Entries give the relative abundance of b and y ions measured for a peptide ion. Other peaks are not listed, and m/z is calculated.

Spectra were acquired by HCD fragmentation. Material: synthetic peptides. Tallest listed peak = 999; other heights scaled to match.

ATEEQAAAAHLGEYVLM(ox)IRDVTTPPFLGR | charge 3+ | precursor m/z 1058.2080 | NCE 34
173.092 444 b2
175.119 885 y1
302.135 470 b3
431.177 679 b4
559.236 393 b5
630.273 518 b6
686.391 999 y12++
686.398 999 y6
701.310 444 b7
772.347 328 b8
843.384 287 b9
888.494 621 y8
947.516 239 y16++
987.562 632 y9
1040.548 356 y18++
1093.527 300 b11
1093.531 300 b20++

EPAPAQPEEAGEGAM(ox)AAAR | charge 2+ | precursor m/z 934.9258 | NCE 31
175.119 66 y1
227.103 63 b2
246.156 47 y2
317.193 32 y3
388.230 46 y4
395.193 30 b4
535.266 29 y5
594.288 116 b6
606.303 60 y6
638.285 119 y13++
663.324 106 y7
702.315 22 y14++
786.360 216 y16++
792.367 53 y8
821.878 34 y17++
849.388 152 y9
920.425 133 y10
1049.468 91 y11
1178.511 44 y12
1275.563 999 y13
1403.622 71 y14
1474.659 43 y15
1571.712 73 y16
1642.749 21 y17

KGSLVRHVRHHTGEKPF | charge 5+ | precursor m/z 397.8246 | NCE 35
166.086 82 y1
186.124 19 b2
263.139 999 y2
273.156 10 b3
339.676 74 y6++
390.904 36 b10+++
408.206 51 y7++
436.590 35 b11+++
439.272 36 b8++
517.323 49 b9++
520.277 146 y4
532.294 89 b14+++
533.959 56 y13+++
571.653 65 y14+++
577.298 253 y5
604.320 29 y10++
678.346 62 y6
733.416 23 b13++
797.937 68 b14++

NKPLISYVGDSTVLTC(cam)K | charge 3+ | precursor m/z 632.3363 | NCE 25
147.113 41 y1
243.145 89 b2
307.143 119 y2
310.675 9 y5++
327.203 32 b6++
361.199 14 y6++
404.715 22 y7++
408.191 265 y3
408.734 100 b7++
453.282 45 b4
458.269 101 b8++
462.229 16 y8++
486.779 25 b9++
490.740 17 y9++
521.275 339 y4
540.274 135 y10++
544.293 51 b10++
566.366 129 b5
587.809 35 b11++
620.344 262 y5
621.805 21 y11++
638.333 15 b12++
653.398 230 b6
665.321 9 y12++
687.867 12 b13++
721.391 177 y6
794.933 17 b15++
808.423 192 y7
816.461 661 b7
826.932 37 y15++
915.530 87 b8
923.450 212 y8
972.551 28 b9
980.472 999 y9
1079.540 134 y10
1087.578 31 b10
1174.610 6 b11
1242.604 10 y11
1275.658 13 b12
1329.635 14 y12